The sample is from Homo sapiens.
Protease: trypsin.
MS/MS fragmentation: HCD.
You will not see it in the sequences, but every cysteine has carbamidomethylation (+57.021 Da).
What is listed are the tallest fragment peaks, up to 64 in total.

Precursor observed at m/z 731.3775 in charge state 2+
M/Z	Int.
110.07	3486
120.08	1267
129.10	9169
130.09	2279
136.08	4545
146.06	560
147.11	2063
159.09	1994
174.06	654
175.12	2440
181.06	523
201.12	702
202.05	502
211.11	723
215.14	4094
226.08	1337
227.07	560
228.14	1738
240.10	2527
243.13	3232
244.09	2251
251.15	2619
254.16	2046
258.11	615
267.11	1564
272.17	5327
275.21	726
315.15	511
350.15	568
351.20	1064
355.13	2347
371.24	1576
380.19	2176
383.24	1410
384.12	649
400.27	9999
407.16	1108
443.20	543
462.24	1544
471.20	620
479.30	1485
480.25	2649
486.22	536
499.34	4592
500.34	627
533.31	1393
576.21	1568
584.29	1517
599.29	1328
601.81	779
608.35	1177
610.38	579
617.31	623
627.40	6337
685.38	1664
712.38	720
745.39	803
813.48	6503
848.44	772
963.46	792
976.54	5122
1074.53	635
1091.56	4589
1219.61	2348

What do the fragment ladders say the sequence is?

Precursor record: m/z 731.3775 | charge 2+ | neutral mass 1460.740 Da.

y-ion ladder, read starting at the C-terminus, from H2O plus a proton (19.018):
y1 147.11: +128.09 = K
y3 400.27: +253.16 = possibly P + R
y4 499.34: +99.07 = V
y5 627.40: +128.06 = Q
y6 813.48: +186.08 = W
y7 976.54: +163.06 = Y
y8 1091.56: +115.02 = D
y9 1219.61: +128.05 = Q
From the last y ion up to MH+: 242.14 = possibly E + L/I, or K + N

b ions read from the N-terminal end; the starting point is a proton (1.007):
b2 243.13: +242.12 = possibly E + L/I, or K + N
b4 486.22: +243.09 = possibly D + Q, or E + N, or G + W

Combined: {242.12}QDYWQV{253.16}K. These steps give only the mass of each gap.

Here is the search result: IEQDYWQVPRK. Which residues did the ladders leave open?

The gap of 242.12 is IE, calculated 242.127.
The gap of 253.16 is PR, calculated 253.154.
Total: 1460.741 Da calculated, 1460.740 Da from the precursor.

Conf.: 0.99
Peak annotations: {"y1-H2O": 129.10, "y1-NH3": 130.09, "immonium Y": 136.08, "y1": 147.11, "immonium W": 159.09, "a2": 215.14, "QV internal": 228.14, "EQ-H2O internal": 240.10, "b2": 243.13, "QD internal": 244.09, "PR internal": 254.16, "EQ internal": 258.11, "WQ internal": 315.15, "YW internal": 350.15, "y3-NH3": 383.24, "y3": 400.27, "QDY internal": 407.16, "b4": 486.22, "y4": 499.34, "y9-NH3^2": 601.81, "y5": 627.40, "y6": 813.48, "y7": 976.54, "y8-NH3": 1074.53, "y8": 1091.56, "y9": 1219.61}